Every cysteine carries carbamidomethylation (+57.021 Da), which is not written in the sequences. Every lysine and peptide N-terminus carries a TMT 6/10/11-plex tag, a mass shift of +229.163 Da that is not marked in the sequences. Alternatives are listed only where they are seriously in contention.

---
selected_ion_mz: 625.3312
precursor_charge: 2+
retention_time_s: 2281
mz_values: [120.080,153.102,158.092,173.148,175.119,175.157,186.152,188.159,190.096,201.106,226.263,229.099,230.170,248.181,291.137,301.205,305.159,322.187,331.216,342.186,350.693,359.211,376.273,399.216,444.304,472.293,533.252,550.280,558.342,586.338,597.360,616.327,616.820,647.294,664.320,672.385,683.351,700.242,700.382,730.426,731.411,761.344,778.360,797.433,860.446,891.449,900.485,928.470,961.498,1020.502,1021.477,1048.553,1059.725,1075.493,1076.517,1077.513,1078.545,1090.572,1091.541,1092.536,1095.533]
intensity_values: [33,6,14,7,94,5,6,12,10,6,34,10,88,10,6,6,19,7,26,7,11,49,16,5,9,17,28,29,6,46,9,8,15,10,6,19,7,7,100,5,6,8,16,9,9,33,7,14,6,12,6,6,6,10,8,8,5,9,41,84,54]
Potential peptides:
#1 EINNPMFR (very strong, 99%)
Modifications: only the fixed ones; Theoretical neutral mass: 1248.6488 Da; Matched intensity: 62%; Bonds covered: 7 of 7; Source protein: U2 snRNP-associated SURP motif-containing protein (U2SURP, O15042); Taxon: Homo sapiens; Precursor neutral mass: 1248.648 Da; Order not shown by the fragments: none
Explained peaks: 120.080 (imm. F) | 158.092 (y1-17) | 175.119 (y1) | 201.106 (int(PM-28)) | 229.099 (int(PM)) | 230.170 (intact tag) | 305.159 (y2-17) | 322.187 (y2) | 331.216 (a1) | 359.211 (b1) | 444.304 (a2) | 472.293 (b2) | 533.252 (y4-17) | 550.280 (y4) | 558.342 (a3) | 586.338 (b3) | 616.327 (p-18^2+) | 616.820 (p-17^2+) | 647.294 (y5-17) | 664.320 (y5) | 672.385 (a4) | 683.351 (b4-17) | 700.382 (b4) | 761.344 (y6-17) | 778.360 (y6) | 797.433 (b5) | 891.449 (y7) | 928.470 (b6)

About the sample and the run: Origin (species): Homo sapiens. The sample: strain: SaOS-2; material: osteosarcoma cells; tmt mix: MST4 overexpression and empty vector control, three replicates each. The protease here was trypsin. The peptide ions were fragmented by HCD; the mass spectrometer was Orbitrap Fusion.